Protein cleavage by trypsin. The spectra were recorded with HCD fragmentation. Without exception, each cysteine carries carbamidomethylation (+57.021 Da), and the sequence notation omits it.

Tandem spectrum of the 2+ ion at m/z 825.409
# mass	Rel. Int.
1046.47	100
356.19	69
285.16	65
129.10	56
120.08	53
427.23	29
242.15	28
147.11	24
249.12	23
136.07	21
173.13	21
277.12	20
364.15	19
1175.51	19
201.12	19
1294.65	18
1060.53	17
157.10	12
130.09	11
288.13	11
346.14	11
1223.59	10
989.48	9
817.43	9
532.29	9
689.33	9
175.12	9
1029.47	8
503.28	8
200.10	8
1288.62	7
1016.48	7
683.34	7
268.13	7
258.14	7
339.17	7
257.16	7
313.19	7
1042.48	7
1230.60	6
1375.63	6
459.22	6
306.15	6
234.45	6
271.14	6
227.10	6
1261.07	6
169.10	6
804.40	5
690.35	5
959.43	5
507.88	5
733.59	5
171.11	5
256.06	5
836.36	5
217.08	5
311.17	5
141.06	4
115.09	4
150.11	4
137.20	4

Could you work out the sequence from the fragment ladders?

Neutral precursor mass: 1648.803 Da, from m/z 825.409 at charge 2+.

For the y series, read from the C-terminus and start from water plus a proton (19.018):
y1 147.11: +128.09 = K
y 503.28: +356.17 = a stretch that the mass alone does not identify
y 689.33: +186.05 = possibly A + D, or E + G (order not shown)
y 817.43: +128.10 = K
y 989.48: +172.05 = possibly D + G (order not shown)
y 1060.53: +71.05 = A
y 1223.59: +163.06 = Y
Interval from the last y ion to the full peptide (MH+): 426.22 = a stretch that the mass alone does not identify

b ladder, read from the N-terminal end, beginning with a proton (1.007):
b 157.10: +156.09 = possibly R, or G + V (order not shown)
b 285.16: +128.06 = Q
b 356.19: +71.03 = A
b 427.23: +71.04 = A
b 1375.63: +948.40 = a stretch that the mass alone does not identify
What is left from the last b ion to MH+ less water: 256.17 = possibly K + K, or K + Q (order not shown)

Joining the ladders at b 1375.63 and y 503.28: 228.09 = possibly D + L/I, or E + V, or M + P, or N + N (order not shown)
Joining the ladders at b 1375.63 and y 147.11: 128.08 = Q

Putting the steps together: (156.09 Da)QAAYA(172.05 Da)K(186.05 Da)(228.09 Da)QK. This is not a full sequence.

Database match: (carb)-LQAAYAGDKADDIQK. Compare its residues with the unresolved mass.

(carb)-L weighs 156.090, for the gap of 156.09.
GD weighs 172.048, for the gap of 172.05.
AD weighs 186.064, for the gap of 186.05.
DI weighs 228.111, for the gap of 228.09.
Total: 1648.806 Da calculated, 1648.803 Da from the precursor.

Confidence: 99%
Ion assignments: 129.10 a1; 130.09 y1-NH3; 136.07 Imm-Y; 147.11 y1; 157.10 b1; 200.10 int QA; 242.15 int IQ; 257.16 a2; 258.14 y2-NH3; 268.13 b2-NH3; 271.14 int QAA; 285.16 b2; 306.15 int AAY; 339.17 b3-NH3; 356.19 b3; 427.23 b4; 503.28 y4; 683.34 y13 2+; 689.33 y6; 817.43 y7; 989.48 y9; 1060.53 y10; 1223.59 y11; 1294.65 y12; 1375.63 b13